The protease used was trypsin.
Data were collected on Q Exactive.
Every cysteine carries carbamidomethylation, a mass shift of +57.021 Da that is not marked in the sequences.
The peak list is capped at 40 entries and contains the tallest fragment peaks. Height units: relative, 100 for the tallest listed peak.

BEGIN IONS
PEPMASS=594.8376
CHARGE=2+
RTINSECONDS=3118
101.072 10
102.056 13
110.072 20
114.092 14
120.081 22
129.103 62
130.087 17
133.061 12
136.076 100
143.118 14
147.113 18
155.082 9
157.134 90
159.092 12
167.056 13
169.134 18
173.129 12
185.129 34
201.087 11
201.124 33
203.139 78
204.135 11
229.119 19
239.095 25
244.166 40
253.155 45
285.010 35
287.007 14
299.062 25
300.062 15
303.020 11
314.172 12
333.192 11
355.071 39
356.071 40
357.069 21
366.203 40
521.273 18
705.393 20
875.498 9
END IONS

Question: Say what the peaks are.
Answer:
- immonium E, 102.056
- y1-H2O, 129.103
- y1-NH3, 130.087
- y1, 147.113
- a2, 157.134
- immonium W, 159.092
- b2, 185.129
- b3, 314.172
- y2, 333.192
- y4, 521.273
- y6, 705.393
- y8, 875.498

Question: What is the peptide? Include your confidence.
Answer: AIEAVAISTWK, near certain

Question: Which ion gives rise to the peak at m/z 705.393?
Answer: The m/z 705.393 peak is y6, meaning the last 6 residues (AISTWK), charge 1+.

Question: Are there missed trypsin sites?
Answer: No.